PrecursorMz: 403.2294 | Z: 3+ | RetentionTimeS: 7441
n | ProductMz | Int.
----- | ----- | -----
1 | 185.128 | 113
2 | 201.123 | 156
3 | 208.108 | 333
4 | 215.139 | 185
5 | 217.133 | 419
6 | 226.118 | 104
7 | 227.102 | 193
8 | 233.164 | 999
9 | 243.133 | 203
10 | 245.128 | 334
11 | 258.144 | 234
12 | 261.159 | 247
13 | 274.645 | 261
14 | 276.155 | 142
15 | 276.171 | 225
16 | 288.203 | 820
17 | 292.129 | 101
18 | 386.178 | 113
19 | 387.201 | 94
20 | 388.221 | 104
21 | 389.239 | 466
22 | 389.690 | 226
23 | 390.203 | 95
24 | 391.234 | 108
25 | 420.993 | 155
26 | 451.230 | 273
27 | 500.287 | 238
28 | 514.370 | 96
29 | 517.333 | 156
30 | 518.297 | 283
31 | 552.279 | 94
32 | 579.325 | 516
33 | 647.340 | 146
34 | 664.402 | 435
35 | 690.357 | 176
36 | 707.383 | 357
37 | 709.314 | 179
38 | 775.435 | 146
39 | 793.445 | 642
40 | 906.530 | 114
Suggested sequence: GPFIEFKLEK - confident, 99%
PTMs: none; Calculated mass: 1206.6649 Da; Error: +1.2 ppm; Intensity explained: 27%; Bonds covered: 6 of 9; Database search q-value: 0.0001; From protein: Small ribosomal subunit protein uS19 (rpsS, Q8KAH6); Position in protein: 8-17; Precursor neutral mass: 1206.666 Da
Peak labels:
| m/z | ion |
|---|---|
| 258.144 | y2-H2O |
| 276.155 | y2 |
| 388.221 | y6-H2O++ |
| 389.239 | y3 |
| 390.203 | internal FIE |
| 517.333 | y4 |
| 518.297 | y8-H2O++ |
| 664.402 | y5 |
| 775.435 | y6-H2O |
| 793.445 | y6 |
| 906.530 | y7 |

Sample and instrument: Biological source: Chlorobaculum tepidum TLS. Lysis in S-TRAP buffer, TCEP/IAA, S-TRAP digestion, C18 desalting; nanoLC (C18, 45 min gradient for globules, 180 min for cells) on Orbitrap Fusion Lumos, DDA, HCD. Conditions of this sample: material: whole cell lysate; time: 20 hours post incubation. Protease for the digest: trypsin. For these spectra the fragmentation method was HCD.